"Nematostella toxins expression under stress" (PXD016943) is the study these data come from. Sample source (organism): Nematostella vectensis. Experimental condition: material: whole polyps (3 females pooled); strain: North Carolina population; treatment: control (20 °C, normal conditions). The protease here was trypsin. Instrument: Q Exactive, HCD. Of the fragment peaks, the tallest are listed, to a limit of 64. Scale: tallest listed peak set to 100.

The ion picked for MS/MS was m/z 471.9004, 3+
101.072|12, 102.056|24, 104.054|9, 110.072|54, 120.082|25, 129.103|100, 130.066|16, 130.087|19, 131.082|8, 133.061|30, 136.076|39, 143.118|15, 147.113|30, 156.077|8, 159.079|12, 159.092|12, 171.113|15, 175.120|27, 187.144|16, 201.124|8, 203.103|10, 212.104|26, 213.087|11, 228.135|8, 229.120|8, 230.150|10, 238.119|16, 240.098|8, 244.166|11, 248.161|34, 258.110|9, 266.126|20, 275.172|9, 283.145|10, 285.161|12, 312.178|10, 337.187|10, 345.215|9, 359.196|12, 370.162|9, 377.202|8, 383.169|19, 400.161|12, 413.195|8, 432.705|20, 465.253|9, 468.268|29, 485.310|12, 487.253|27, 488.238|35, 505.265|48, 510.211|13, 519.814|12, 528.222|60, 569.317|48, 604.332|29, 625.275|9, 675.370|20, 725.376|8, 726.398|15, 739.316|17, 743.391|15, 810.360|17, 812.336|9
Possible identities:
1) AGHFDPNAVQETK: almost certain, 99%
PTMs: none | Explained intensity: 61% | Backbone bonds with an ion: 10 of 12 | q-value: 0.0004 | Protein: Spectrin beta chain (NEMVEDRAFT_v1g165235, A7S1C0) | Location: 1429-1441 | Organism: Nematostella vectensis | Precursor neutral mass: 1412.679 Da | Termini: one end was not made by the enzyme | Residues whose order the peaks leave open: A1-H3
Fragment matches:
a2: 101.072
immonium E: 102.056
immonium H: 110.072
immonium F: 120.082
y1-H2O: 129.103
y1-NH3: 130.087
internal AV-CO: 143.118
y1: 147.113
internal AV: 171.113
internal PN: 212.104
internal DP: 213.087
internal VQ: 228.135
y2-H2O: 230.150
internal QE-H2O: 240.098
y2: 248.161
internal QE: 258.110
b3: 266.126
y3-H2O: 359.196
b7++: 370.162
y3: 377.202
internal HFD: 400.161
b4: 413.195
y4-H2O: 487.253
y4-NH3: 488.238
y4: 505.265
b5-H2O: 510.211
b5: 528.222
y5: 604.332
b6: 625.275
y6: 675.370
b7: 739.316
b8: 810.360